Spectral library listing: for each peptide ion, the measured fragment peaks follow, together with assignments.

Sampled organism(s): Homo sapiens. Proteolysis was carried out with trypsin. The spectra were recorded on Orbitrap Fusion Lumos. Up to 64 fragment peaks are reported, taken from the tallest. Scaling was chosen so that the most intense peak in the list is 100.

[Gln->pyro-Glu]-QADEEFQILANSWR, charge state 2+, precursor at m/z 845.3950
<peaks>
1379.655,7
1263.652,8 y10
1134.602,38 y9
1117.573,9 y9-17
987.535,51 y8
970.501,10 y8-17
944.398,8 b8
859.477,52 y7
842.449,5 y7-17
831.310,5 b7
746.394,100 y6
729.367,8 y6-17
703.255,21 b6
654.855,4
633.311,59 y5
562.272,29 y4
556.188,49 b5
545.246,4 y4-17
538.176,16 b5-18
528.196,4 a5
520.168,4
448.229,18 y3
427.146,31 b4
409.133,9 b4-18
406.161,4 internal-EEF
405.179,4 internal-EFQ
399.152,7 a4
389.220,4 internal-FQI
374.119,28 internal-DEE
361.198,10 y2
356.109,15 internal-DEE-18
298.103,23 b3
288.132,4
276.134,9 internal-FQ
259.093,17 internal-EE
245.076,35 internal-DE
241.082,12 internal-EE-18
217.081,4 internal-DE-28
175.118,14 y1
159.090,3 immonium W
147.779,3
143.557,3
</peaks>
How sure: almost certain, 99%

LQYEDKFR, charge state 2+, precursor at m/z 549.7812
<peaks>
986.487,5
985.470,6 y7
968.444,6 y7-17
962.427,4
934.447,3
869.414,4
862.333,4
857.413,100 y6
847.410,5
840.386,3 y6-17
837.396,14
736.351,9
694.349,22 y5
687.377,3
669.298,11
668.302,6
573.286,14
565.308,15 y4
557.270,3
541.796,4
541.310,6
540.766,3
532.260,15
493.241,7 y7(2+)
485.770,3
484.728,22 y7-17(2+)
484.234,20 y7-18(2+)
476.218,3
467.728,13
450.281,15 y3
429.211,9 y6(2+)
405.214,3 b3
362.167,4
347.190,3
330.167,3
322.188,6 y2
297.507,2
261.120,3
251.148,3
242.149,31 b2
237.131,3
233.128,4
229.117,3
226.118,3
225.122,15 b2-17
223.155,5
214.652,2
214.154,5 a2
208.096,4
201.121,4
201.085,3
197.127,5
175.118,11 y1
173.127,3
171.112,4
166.061,3
147.112,5
136.086,3
136.075,16 immonium Y
131.117,21
130.086,3
129.101,16
120.080,3 immonium F
110.071,12
</peaks>
How sure: almost certain, 99%

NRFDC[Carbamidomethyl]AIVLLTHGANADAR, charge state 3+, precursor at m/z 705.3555
<peaks>
1303.673,24 b11
1297.661,19
1271.680,43
1268.630,46
1210.620,21
1203.643,16
1202.614,11 b10
1156.661,33
1153.566,21
1089.550,37 b9
1069.612,13
1052.527,20
1035.518,13
1025.501,23 y10
994.465,19
977.459,25
976.469,32 b8
948.451,14
937.505,15
934.950,26 b17(2+)
913.415,25
912.425,44 y9
877.403,37 b7
842.425,11
824.431,25
822.419,16
811.377,41 y8
764.316,28 b6
741.375,13
688.322,10
674.321,59 y7
634.814,17
533.247,13 b4
457.746,9
439.203,10 b7(2+)
406.193,34 y8(2+)
388.255,17
349.926,9
312.125,10
253.093,32
246.155,100 y2
243.134,22
228.132,9
215.138,36 internal-LT
213.159,14 internal-IV
189.389,8
187.107,16
185.164,13 internal-IV-28
181.108,9
178.215,33
175.118,26 y1
173.129,13
171.112,13
169.132,10
159.091,22
</peaks>
How sure: almost certain, 99%